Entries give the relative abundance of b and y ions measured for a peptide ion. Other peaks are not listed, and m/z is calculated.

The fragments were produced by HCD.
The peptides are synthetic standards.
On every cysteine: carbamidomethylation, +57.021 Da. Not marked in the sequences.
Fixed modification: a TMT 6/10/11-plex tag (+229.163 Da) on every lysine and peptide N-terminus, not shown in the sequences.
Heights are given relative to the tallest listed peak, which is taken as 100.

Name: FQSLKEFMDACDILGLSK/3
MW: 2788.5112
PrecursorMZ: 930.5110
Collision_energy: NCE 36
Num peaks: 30
376.276 25 y1+
377.239 14 b1+
463.308 39 y2+
505.297 11 b2+
531.839 8 b5++
576.392 17 y3+
592.329 8 b3+
596.361 20 b6++
633.413 74 y4+
669.895 19 b7++
705.413 7 b4+
735.415 11 b8++
746.497 49 y5+
792.928 75 b9++
828.447 10 b10++
859.581 30 y6+
908.462 8 b11++
965.976 100 b12++
974.608 15 y7+
1022.518 23 b13++
1062.671 3 b5+
1079.060 10 b14++
1107.571 9 b15++
1134.639 9 y8+
1205.676 21 y9+
1320.703 6 y10+
1338.782 4 b7+
1451.744 3 y11+
1584.850 5 b9+
1598.812 3 y12+

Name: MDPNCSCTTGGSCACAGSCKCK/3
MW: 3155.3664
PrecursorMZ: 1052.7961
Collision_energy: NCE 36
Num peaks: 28
361.211 13 b1+
476.238 100 b2+
536.306 11 y2+
570.817 5 y5++
599.328 12 y6++
634.846 11 y7++
687.333 7 b4+
714.862 9 y8++
830.396 5 y10++
847.364 6 b5+
873.912 8 y11++
893.564 5 y3+
902.422 10 y12++
930.933 20 y13++
934.396 12 b6+
981.457 11 y14++
1094.427 12 b7+
1111.996 8 y16++
1140.627 10 y5+
1155.512 10 y17++
1195.474 9 b8+
1197.648 31 y6+
1235.527 8 y18++
1268.686 11 y7+
1296.522 9 b9+
1341.075 42 y20++
1353.543 9 b10+
1428.716 14 y8+

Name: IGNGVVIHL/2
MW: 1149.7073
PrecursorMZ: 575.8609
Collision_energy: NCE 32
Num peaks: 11
269.161 100 y2+
343.254 4 b1+
382.245 14 y3+
481.313 3 y4+
510.314 28 b8++
514.319 2 b3+
571.340 11 b4+
670.409 36 b5+
769.477 74 b6+
808.468 1 y8+
882.561 69 b7+

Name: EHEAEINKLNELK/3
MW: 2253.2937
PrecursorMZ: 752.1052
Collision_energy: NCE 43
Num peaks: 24
313.161 7 b3++
348.679 5 b4++
359.213 100 b1+
376.276 86 y1+
413.201 8 b5++
489.360 41 y2+
496.272 55 b2+
601.897 5 y6++
618.402 16 y3+
625.314 47 b3+
658.919 7 y7++
696.351 30 b4+
705.393 9 b8++
732.445 29 y4+
761.935 4 b9++
815.501 4 y10++
818.957 7 b10++
825.394 43 b5+
845.529 18 y5+
880.022 3 y11++
883.478 4 b11++
938.478 11 b6+
948.551 3 y12++
1052.521 11 b7+

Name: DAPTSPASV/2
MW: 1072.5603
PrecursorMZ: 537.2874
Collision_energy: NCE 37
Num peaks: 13
118.086 15 y1+
205.118 46 y2+
276.155 3 y3+
345.197 17 b1+
373.208 17 y4+
416.234 52 b2+
513.287 5 b3+
614.335 33 b4+
658.341 2 y7+
701.367 100 b5+
798.419 8 b6+
869.457 20 b7+
956.489 2 b8+

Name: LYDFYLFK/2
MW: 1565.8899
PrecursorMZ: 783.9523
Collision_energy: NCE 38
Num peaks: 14
343.254 57 b1+
376.276 53 y1+
506.318 19 b2+
523.344 54 y2+
621.345 100 b3+
636.428 31 y3+
768.413 36 b4+
799.492 20 y4+
931.476 39 b5+
946.560 33 y5+
1044.560 23 b6+
1061.587 12 y6+
1191.629 7 b7+
1224.650 16 y7+